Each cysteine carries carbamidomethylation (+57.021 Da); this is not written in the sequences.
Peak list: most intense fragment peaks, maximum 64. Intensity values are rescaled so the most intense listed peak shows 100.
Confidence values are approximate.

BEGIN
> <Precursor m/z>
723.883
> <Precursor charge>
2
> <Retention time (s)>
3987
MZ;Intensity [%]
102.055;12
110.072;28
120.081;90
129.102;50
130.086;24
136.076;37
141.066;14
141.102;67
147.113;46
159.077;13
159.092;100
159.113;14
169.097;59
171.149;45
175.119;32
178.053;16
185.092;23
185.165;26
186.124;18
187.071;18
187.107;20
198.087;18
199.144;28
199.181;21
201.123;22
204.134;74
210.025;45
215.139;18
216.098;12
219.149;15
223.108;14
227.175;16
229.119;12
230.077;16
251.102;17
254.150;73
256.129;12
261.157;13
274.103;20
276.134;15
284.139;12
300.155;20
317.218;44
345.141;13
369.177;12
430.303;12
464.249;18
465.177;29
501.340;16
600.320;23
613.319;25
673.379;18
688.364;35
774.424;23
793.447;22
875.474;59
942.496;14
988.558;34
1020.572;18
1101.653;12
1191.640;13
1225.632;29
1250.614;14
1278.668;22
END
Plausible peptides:
* APSGNGGLYEALLGK, probability 99%
Calculated monoisotopic mass: 1445.7514 Da
Matched intensity: 34%
Bond coverage: 10 of 14
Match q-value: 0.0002
Protein match: UDP-N-acetylglucosamine diphosphorylase (PLOB_00012769, A0ABN8R438)
Location: 220-234
Neutral mass: 1445.751 Da
Identified fragments: 204.13: y2 | 141.10: a2 | 169.10: b2 | 129.10: y1-H2O | 147.11: y1 | 317.22: y3 | 136.08: Y immonium | 688.36: y14²⁺ | 130.09: y1-NH3 | 1278.67: y13 | 793.45: y7 | 187.11: y2-NH3 | 1020.57: y10 | 186.12: y2-H2O | 501.34: y5 | 1191.64: y12 | 256.13: b3 | 102.06: E immonium | 430.30: y4

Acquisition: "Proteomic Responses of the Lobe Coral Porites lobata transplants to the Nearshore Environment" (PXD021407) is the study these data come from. Sample: Porites lobata. Proteins were digested with trypsin. The fragmentation method was HCD, and the measurements were made on Q Exactive.